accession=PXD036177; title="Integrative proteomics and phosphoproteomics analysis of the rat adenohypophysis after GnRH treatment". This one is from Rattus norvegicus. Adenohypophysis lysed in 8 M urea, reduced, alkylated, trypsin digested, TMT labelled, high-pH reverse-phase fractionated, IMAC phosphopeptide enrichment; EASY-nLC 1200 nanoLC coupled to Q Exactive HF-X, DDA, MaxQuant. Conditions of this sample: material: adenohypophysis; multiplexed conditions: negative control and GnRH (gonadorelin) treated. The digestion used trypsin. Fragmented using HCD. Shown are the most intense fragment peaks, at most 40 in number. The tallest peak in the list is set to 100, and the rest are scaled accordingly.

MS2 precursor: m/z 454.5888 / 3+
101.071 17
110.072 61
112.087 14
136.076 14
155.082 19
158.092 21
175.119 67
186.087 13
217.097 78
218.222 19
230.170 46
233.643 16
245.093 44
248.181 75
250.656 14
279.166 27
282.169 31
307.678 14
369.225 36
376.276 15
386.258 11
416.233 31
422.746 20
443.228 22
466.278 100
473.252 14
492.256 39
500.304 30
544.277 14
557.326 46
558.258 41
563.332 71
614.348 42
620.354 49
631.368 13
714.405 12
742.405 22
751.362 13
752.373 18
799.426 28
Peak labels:
175.119 → y1+
369.225 → y3+
466.278 → y4+
233.643 → y4++
563.332 → y5+
282.169 → y5++
620.354 → y6+
386.258 → b2+
500.304 → b4+
557.326 → b5+
614.348 → b6+
742.405 → b7+
799.426 → b8+
158.092 → y1-NH3+
155.082 → int. GP
186.087 → int. GQ
101.071 → imm. Q
112.087 → imm. R-NH3
230.170 → tag ion
Top hit: [TMT6plex]-GVGGGGQGPPPPR (firm)
Mods: a TMT 6/10/11-plex tag on the N-terminus | Formula: C56[13C]4H97N18[15N]O17 | Monoisotopic mass: 1360.7414 Da | Error: +2.3 ppm | Matched intensity: 53% | Cleavages seen: 9 of 12 | Order taken from the database: G1-V2